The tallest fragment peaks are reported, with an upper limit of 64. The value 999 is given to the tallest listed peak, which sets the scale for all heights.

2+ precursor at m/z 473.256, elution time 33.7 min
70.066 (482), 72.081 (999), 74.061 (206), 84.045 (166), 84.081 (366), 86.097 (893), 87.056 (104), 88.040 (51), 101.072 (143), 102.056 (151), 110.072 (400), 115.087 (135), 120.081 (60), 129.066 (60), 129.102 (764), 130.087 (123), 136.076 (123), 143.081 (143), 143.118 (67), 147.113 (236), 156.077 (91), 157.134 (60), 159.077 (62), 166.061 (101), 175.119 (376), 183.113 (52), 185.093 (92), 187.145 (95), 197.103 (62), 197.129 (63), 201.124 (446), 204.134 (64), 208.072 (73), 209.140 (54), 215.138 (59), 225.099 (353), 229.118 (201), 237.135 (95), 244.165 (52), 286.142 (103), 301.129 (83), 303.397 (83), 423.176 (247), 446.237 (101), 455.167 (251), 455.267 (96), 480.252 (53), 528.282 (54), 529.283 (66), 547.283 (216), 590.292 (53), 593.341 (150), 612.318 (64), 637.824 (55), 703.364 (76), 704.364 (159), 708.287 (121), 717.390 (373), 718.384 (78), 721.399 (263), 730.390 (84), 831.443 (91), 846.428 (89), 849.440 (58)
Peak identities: 72.081 [immonium V], 74.061 [immonium T], 84.045 [immonium E-H2O], 84.081 [immonium K-NH3], 86.097 [immonium L/I], 87.056 [immonium N], 101.072 [immonium Q], 102.056 [immonium E], 129.102 [y1-H2O], 130.087 [y1-NH3], 147.113 [y1], 201.124 [a2], 204.134 [y2], 229.118 [b2], 286.142 [b3], 446.237 [y4], 547.283 [y5], 717.390 [y7], 846.428 [y8]
Sequence: VEGITNQGK
ID confidence: confident
Next best: nothing close
Molecular formula: C39H68N12O15
Theoretical neutral mass: 944.4927 Da
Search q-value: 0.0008
Organism: Homo sapiens
Precursor neutral mass: 944.497 Da
Order taken from the database: N6-Q7

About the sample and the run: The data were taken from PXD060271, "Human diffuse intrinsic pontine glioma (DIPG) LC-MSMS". The sample material stems from Homo sapiens. Experimental condition: material: cells; extract: anti-Flag immunoprecipitation. Proteins were cut into peptides with trypsin. Recorded with HCD fragmentation (instrument: Q Exactive HF).